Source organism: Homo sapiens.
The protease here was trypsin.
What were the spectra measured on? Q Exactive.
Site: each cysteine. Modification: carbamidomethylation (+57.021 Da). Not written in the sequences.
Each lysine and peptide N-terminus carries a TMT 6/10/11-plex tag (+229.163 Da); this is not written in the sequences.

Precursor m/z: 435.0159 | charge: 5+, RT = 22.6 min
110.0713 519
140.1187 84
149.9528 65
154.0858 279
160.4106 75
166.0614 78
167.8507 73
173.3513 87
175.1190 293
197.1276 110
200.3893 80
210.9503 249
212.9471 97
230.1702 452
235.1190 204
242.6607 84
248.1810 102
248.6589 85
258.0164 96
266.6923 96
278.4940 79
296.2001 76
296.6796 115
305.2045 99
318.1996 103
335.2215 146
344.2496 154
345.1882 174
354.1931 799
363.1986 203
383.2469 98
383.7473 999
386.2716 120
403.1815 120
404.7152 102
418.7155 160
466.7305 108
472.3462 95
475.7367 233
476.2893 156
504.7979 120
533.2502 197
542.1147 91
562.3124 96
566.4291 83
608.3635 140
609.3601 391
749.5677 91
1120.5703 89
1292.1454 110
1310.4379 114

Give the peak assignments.
110.0713 (immonium H), 175.1190 (y1), 230.1702 (intact tag), 235.1190 (int(PH)), 266.6923 (y2^2), 296.6796 (b3-98^2), 335.2215 (y3^2), 354.1931 (b4-98^2), 383.7473 (y4^2), 386.2716 (b1), 403.1815 (b4^2), 418.7155 (b5-98^2), 475.7367 (b6-98^2), 476.2893 (y6^2), 504.7979 (y7^2), 533.2502 (b7-98^2), 562.3124 (y8^2)

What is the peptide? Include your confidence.
RHS[+79.9663]DENDGGQPHKR
Confidence: 0.99

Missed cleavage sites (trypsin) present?
Yes; the enzyme missed 2, after R1 and K13.

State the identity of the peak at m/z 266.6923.
What appears at m/z 266.6923 is y2^2, namely the last 2 residues (KR), charge 2+.